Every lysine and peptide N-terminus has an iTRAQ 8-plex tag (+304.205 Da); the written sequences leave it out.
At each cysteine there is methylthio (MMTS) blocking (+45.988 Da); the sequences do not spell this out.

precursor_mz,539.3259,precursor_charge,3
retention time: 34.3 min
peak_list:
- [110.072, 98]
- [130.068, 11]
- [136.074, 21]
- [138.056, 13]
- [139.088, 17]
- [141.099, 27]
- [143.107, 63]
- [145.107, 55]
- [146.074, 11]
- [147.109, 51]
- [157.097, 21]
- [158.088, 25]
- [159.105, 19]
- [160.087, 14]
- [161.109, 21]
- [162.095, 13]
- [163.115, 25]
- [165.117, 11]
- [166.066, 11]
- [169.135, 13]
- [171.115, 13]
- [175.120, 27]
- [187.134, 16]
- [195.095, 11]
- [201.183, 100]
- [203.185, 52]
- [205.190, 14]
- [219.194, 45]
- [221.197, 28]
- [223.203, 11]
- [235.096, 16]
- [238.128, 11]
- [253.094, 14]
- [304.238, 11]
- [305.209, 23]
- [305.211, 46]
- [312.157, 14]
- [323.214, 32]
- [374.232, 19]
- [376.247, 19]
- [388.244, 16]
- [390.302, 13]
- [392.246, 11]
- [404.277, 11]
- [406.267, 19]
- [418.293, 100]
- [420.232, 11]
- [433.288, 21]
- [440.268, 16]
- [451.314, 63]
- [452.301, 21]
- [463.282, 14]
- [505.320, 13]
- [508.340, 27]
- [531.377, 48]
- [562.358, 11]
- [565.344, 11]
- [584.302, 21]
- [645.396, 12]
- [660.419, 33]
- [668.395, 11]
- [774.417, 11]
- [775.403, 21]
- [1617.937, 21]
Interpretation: LLEPVDHGK
How sure: near certain, 98%
Mods: only the fixed ones; Calculated mass: 1614.9555 Da; Precursor error: +0.3 ppm; Protein: Probable ATP-dependent RNA helicase DDX46 (DDX46, Q7L014); Protein's organism: Homo sapiens; Neutral mass: 1614.956 Da; Order taken from the database: P4-D6
Explained peaks: {"imm. H": 110.07, "intact tag": 305.21, "a1": 390.30, "b1": 418.29, "y1": 451.31, "y2": 508.34, "b2": 531.38, "y3": 645.40, "b3": 660.42}

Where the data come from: The analysed material came from Homo sapiens. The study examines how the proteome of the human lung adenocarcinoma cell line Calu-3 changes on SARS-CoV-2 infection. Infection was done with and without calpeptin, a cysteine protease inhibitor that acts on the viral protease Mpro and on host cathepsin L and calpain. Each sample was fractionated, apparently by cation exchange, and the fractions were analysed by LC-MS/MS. Conditions of this sample: strain: Calu-3; material: cells. The protease used was trypsin. Data acquired on TripleTOF 5600.